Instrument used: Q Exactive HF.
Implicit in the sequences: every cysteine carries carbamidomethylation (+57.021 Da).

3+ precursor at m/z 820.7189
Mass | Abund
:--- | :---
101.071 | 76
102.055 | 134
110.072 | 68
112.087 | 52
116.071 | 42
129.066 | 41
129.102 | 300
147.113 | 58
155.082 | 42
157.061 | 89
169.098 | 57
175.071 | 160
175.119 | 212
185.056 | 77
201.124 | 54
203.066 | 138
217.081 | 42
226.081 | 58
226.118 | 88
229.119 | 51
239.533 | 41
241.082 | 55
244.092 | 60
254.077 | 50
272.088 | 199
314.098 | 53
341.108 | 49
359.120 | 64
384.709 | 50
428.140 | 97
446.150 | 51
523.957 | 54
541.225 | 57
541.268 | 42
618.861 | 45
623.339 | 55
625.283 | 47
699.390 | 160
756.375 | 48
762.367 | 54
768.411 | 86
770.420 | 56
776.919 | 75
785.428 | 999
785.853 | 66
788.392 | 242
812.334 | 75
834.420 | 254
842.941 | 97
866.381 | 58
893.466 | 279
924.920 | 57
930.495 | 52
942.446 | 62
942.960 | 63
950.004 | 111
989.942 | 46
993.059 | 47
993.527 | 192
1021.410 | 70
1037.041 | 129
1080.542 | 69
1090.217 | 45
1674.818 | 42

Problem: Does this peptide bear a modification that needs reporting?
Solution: Yes, namely phosphorylation on S16.

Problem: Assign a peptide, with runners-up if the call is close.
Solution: DSSSSLTDPQVSYVKS(ph)PAAERR (prob. 0.99)

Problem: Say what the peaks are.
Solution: 785.428 [y14-H3PO4^2+], 893.466 [y16-H3PO4^2+], 834.420 [y14^2+], 175.119 [y1], 272.088 [b3-H2O], 993.527 [y18-H3PO4^2+], 175.071 [a2], 699.390 [y6], 203.066 [b2], 102.055 [immonium E], 1037.041 [y19-H3PO4^2+], 950.004 [y17-H3PO4^2+], 842.941 [y15-H3PO4^2+], 226.118 [internal PQ], 768.411 [y7-H3PO4], 185.056 [b2-H2O], 101.071 [immonium Q], 1080.542 [y20-H3PO4^2+], 359.120 [b4-H2O], 942.960 [y16^2+ iso1], 942.446 [y16^2+], 866.381 [y7], 169.098 [internal PA], 623.339 [y11-H3PO4^2+], 201.124 [internal SL], 112.087 [immonium R-NH3], 446.150 [b5-H2O], 384.709 [y7-H3PO4^2+], 217.081 [internal TD]

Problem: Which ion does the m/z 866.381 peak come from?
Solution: Ion y7 is the peak at m/z 866.381: the last 7 residues (SPAAERR), charge 1+.